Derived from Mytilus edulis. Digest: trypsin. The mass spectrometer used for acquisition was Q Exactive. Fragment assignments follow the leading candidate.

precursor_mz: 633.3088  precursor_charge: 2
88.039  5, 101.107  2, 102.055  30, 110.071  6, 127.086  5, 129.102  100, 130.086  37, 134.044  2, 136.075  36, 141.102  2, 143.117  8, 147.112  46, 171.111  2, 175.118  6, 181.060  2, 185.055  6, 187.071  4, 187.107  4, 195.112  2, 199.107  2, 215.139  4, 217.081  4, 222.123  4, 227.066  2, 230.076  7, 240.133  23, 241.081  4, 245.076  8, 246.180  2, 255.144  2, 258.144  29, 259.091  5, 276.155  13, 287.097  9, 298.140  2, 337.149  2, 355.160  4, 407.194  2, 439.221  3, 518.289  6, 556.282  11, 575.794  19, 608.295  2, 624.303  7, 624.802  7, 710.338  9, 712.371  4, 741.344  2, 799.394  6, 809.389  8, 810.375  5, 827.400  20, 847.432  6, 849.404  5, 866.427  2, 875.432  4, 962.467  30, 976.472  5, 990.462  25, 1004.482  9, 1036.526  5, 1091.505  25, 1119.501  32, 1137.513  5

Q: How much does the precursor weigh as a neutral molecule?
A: Multiplying (m/z − 1.00728) by 2 gives a neutral mass of 1264.603 Da.

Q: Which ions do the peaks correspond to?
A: y1+ +K = 147.112 | y2+ +E = 276.155 | y3+ +Y = 439.221 | y6+ +PSS = 710.338 | y7+ +R = 866.427 | y10++ +NGI = 575.794 | b2+ +DN = 230.076 | b3+ +G = 287.097 | b5+ +IR = 556.282 | b8+ +PSS = 827.400 | b9+ +Y = 990.462 | b10+ +E = 1119.501 | y1-H2O+ = 129.102 | y1-NH3+ = 130.086 | y2-H2O+ = 258.144 | y5-H2O++ = 298.140 | y7-NH3+ = 849.404 | b8-H2O+ = 809.389 | b8-NH3+ = 810.375 | a1+ = 88.039 | a9+ = 962.467 | a10+ = 1091.505 | parent-H2O++ = 624.303 | int GI-CO = 143.117 | int GI = 171.111 | Imm-K = 101.107 | Imm-E = 102.055 | Imm-Y = 136.075 | parent-H2O++ 13C = 624.802

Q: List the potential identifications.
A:
1. DNGIRPSSYEK (0.99)

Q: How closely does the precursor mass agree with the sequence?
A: m/z (calc) = 633.3097; error = -1.4 ppm.

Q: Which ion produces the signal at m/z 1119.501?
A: The peak at m/z 1119.501 belongs to b10+, i.e. the first 10 residues (DNGIRPSSYE), charge 1+.

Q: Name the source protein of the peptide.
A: acetyl-CoA C-acyltransferase (MEDL_21777, A0A8S3RL88), residues 275 to 285.

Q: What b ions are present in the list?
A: b2, b3, b5, b8, b9 and b10.